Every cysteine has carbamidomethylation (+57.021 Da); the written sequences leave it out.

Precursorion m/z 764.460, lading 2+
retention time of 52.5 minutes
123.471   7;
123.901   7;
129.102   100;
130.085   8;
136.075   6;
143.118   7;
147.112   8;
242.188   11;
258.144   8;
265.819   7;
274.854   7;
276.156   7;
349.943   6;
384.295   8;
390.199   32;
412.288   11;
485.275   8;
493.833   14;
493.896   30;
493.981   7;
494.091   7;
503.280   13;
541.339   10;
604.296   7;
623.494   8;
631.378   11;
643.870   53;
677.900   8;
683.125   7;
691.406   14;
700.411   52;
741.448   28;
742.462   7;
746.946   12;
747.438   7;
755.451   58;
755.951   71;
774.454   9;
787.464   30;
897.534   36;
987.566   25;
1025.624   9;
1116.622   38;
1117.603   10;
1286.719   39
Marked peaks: y1 +K (147.112), y2 +E (276.156), y3 +N (390.199), y4 +I (503.280), y5 +K (631.378), y7 +GV (787.464), y9 +TV (987.566), y10 +E (1116.622), y12 +GL (1286.719), y12^2 (643.870), y13^2 +I (700.411), b2 +KI (242.188), b4 +GL (412.288), b5 +E (541.339), b7 +TV (741.448), b9 +GV (897.534), b10 +K (1025.624), b13^2 +INE (691.406), y1-H2O (129.102), y1-NH3 (130.085), y2-H2O (258.144), y4-H2O (485.275), a4 (384.295), prec-H2O^2 (755.451), prec-NH3^2 (755.951)
ID: KIGLETVGVKINEK
Posterior probability: 99%
Monoisotopic mass: 1526.9032 Da
Explained intensity: 79%
Protein match: Thioredoxin reductase 1, cytoplasmic (TXNRD1, Q16881)
Position in protein: 449-462
Measured neutral mass: 1526.905 Da

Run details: Sample organism: Homo sapiens. The study asks which proteins released by acute myeloid leukemia blasts, either as soluble secreted factors or in extracellular vesicles such as exosomes, might mediate apoptosis resistance as measured by the Anti-Apoptotic Index. This part holds 10 runs in two series (A and B, five each). Conditions of this sample: clinical group: acute myeloid leukemia; method: Q Exactive LC-MS/MS. Proteolytic enzyme: trypsin. Peptides were fragmented with HCD.